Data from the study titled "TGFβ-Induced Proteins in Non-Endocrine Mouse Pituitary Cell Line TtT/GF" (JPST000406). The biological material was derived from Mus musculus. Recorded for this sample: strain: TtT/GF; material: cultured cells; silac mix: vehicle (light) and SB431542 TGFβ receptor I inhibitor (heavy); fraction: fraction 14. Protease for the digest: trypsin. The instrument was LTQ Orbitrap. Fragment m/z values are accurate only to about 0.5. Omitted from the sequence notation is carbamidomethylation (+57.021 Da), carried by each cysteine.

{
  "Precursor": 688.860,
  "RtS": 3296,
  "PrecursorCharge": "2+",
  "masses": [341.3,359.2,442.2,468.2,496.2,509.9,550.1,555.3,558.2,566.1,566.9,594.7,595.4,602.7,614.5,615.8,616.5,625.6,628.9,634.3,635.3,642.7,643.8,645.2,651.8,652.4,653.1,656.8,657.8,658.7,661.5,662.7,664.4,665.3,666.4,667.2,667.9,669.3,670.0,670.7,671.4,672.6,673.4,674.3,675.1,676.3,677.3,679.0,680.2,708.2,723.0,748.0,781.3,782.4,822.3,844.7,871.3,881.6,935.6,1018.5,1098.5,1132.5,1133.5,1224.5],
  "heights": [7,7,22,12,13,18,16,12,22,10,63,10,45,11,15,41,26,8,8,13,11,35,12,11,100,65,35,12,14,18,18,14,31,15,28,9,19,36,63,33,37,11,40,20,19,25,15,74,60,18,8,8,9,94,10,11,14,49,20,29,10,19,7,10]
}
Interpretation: MLNHVLNICEK[Label:13C(6)] (99%)
PTMs: a heavy SILAC label on K11
Elemental formula: C52[13C]6H99N17O17S2
Monoisotopic mass: 1375.7048 Da
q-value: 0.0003
From protein: N-alpha-acetyltransferase 50 (Naa50, Q6PGB6)
Protein's organism: Mus musculus
Neutral mass: 1375.705 Da
Order taken from the database: M1-L2, C9-E10
Ions assigned: y(6) at 782.4, y(9)^2 at 566.9, y(7) at 881.6, b(5) at 595.4, y(5) at 669.3, y(8) at 1018.5, y(3) at 442.2, b(8) at 935.6, y(9) at 1132.5, y(8)^2 at 509.9, b(6) at 708.2, b(4) at 496.2, y(4) at 555.3, a(4) or b(8)^2 at 468.2, b(10) at 1224.5, b(7) at 822.3, b(3)-18 at 341.3, b(3) at 359.2, y(9) M+1 at 1133.5